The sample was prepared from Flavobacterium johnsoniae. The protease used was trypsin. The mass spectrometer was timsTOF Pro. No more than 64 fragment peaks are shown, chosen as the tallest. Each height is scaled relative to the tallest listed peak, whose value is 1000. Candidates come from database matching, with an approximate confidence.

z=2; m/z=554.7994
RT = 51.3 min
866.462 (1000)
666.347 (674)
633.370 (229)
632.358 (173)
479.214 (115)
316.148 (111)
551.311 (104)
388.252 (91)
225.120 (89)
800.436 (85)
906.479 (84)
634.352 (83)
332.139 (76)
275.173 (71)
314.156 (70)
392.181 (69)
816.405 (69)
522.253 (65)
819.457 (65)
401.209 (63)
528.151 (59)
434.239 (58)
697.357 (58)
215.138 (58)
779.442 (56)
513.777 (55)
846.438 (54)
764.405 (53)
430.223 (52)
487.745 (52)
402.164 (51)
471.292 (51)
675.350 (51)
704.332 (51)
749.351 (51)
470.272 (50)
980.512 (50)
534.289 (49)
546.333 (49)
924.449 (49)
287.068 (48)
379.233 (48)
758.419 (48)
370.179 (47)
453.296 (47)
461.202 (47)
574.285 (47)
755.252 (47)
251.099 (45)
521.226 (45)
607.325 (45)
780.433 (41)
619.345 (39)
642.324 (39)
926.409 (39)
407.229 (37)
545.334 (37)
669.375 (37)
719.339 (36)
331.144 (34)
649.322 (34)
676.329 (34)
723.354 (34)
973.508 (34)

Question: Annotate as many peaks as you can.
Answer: y2 (275.17), y3 (388.25), y4 (551.31), y5 (666.35), y6 (779.44), y7 (866.46), y4-17 (534.29), y5-17 (649.32), b2-18 (225.12), b7-18 (816.41), a2 (215.14), SID internal (316.15), IDY internal (392.18), SIDY internal (479.21)

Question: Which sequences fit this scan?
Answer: {"EISIDYIQK": "firm"}